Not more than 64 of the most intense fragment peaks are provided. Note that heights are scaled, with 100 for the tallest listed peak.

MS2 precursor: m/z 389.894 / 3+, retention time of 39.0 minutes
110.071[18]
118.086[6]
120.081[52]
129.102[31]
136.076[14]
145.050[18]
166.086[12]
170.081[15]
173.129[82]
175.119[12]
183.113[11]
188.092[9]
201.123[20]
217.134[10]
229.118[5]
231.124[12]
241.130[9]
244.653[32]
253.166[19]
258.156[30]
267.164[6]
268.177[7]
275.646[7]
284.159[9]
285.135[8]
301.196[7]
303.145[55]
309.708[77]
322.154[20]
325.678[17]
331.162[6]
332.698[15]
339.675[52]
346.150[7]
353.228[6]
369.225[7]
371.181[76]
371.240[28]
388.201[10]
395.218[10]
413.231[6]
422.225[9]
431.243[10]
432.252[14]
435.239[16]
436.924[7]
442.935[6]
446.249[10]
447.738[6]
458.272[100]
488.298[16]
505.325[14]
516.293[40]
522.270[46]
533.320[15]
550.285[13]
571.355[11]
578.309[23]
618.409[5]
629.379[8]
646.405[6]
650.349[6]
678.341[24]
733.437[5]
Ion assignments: {"175.119": "y1 +R", "322.154": "y2 +M(+15.99)", "435.239": "y3 +I", "522.270": "y4 +S", "533.320": "b4", "267.164": "b4++", "646.405": "b5 +L", "733.437": "b6 +S", "371.240": "y3-CH4SO", "458.272": "y4-CH4SO", "571.355": "y5-CH4SO", "268.177": "b2-NH3", "369.225": "b3-NH3", "516.293": "b4-NH3", "258.156": "b4-H2O++", "629.379": "b5-NH3", "505.325": "a4", "618.409": "a5", "120.081": "immonium F"}
Possible identities:
1. KRTFLSIM(+15.99)R (prob. 0.99)
Formula: C51H90N16O13S; Theoretical neutral mass: 1166.6594 Da; Share of listed intensity explained: 34%

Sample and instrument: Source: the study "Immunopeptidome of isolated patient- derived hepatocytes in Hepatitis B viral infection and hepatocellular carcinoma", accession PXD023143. Biological source: Homo sapiens. A protease was not used on the sample before the peptides were measured. Acquisition details: instrument Orbitrap Fusion Lumos, fragmentation HCD.